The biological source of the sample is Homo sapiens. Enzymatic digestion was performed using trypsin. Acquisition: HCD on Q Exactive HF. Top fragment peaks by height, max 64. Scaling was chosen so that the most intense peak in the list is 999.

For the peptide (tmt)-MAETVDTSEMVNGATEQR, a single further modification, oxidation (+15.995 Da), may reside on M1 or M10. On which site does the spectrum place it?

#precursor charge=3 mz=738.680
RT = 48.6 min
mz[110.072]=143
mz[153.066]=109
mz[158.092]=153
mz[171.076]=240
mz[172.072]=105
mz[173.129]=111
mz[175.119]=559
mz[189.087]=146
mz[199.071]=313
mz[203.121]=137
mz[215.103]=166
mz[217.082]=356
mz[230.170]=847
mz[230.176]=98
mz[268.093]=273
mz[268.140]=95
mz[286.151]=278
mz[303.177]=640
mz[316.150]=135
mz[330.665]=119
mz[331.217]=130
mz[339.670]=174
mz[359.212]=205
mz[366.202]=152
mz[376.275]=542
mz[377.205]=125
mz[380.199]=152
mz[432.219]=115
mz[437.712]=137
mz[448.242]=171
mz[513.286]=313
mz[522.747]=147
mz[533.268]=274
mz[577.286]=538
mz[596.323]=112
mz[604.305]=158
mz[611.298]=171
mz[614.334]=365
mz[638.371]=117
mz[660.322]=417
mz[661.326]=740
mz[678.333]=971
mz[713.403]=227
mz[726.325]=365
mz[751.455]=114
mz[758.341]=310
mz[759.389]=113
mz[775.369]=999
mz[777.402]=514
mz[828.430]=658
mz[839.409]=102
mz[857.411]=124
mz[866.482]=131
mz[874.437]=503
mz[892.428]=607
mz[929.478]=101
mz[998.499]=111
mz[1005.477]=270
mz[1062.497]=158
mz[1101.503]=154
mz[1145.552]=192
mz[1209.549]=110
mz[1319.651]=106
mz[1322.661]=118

M1 fits b3 at 577.286, b4 at 678.333 and b6 at 892.428; the alternative, M10, fails to. The modification is on M1: (tmt)-M(ox)AETVDTSEMVNGATEQR.

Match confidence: near certain, 99%
Assignments: 175.119 = y1 | 303.177 = y2 | 432.219 = y3 | 533.268 = y4 | 604.305 = y5 | 661.326 = y6 | 775.369 = y7 | 874.437 = y8 | 1005.477 = y9 | 377.205 = b1 | 448.242 = b2 | 577.286 = b3 | 678.333 = b4 | 777.402 = b5 | 892.428 = b6 | 1209.549 = b9 | 158.092 = y1-17 | 286.151 = y2-17 | 758.341 = y7-17 | 857.411 = y8-17 | 513.286 = b3-64 | 614.334 = b4-64 | 660.322 = b4-18 | 713.403 = b5-64 | 759.389 = b5-18 | 828.430 = b6-64 | 929.478 = b7-64 | 1062.497 = b8-18 | 1145.552 = b9-64 | 171.076 = int(TS-18) | 172.072 = int(NG) | 189.087 = int(TS) | 199.071 = int(DT-18) | 215.103 = int(VD) | 217.082 = int(DT) | 316.150 = int(TVD) | 230.170 = intact tag